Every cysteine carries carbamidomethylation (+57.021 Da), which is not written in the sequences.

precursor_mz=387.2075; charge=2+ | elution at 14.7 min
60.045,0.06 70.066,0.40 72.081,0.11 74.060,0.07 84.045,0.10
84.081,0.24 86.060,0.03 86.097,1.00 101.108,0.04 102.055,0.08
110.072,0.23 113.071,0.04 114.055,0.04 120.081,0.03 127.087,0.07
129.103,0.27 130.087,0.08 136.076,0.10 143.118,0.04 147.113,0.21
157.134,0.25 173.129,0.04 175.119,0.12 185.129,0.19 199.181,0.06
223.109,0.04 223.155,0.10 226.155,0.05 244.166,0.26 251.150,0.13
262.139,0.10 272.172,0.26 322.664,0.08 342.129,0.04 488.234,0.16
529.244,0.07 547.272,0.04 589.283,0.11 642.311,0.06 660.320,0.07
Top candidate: LATPEDK
Certainty: 99%
PTMs: none | Molecular formula: C33H56N8O13 | Theoretical neutral mass: 772.3967 Da | Mass error: +4.9 ppm | Backbone bonds with an ion: 5 of 6 | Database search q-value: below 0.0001 | Neutral mass: 772.400 Da
Identified fragments:
  86.097 Imm-L/I
  70.066 Imm-P
  129.103 y(1)-H2O
  157.134 a(2)
  84.081 Imm-K-NH3
  147.113 y(1)
  185.129 b(2)
  488.234 y(4)
  589.283 y(5)
  84.045 Imm-E-H2O
  262.139 y(2)
  130.087 y(1)-NH3
  102.055 Imm-E
  660.320 y(6)
  74.060 Imm-T
  642.311 y(6)-H2O
  101.108 Imm-K
  342.129 int. PED

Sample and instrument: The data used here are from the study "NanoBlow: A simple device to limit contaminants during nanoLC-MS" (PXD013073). Species sampled: Mus musculus. Sample conditions: material: brain tryptic digest; dose: 100 ng peptide injected. Proteolysis was carried out with trypsin. Spectra were acquired by HCD fragmentation; the instrument was Q Exactive.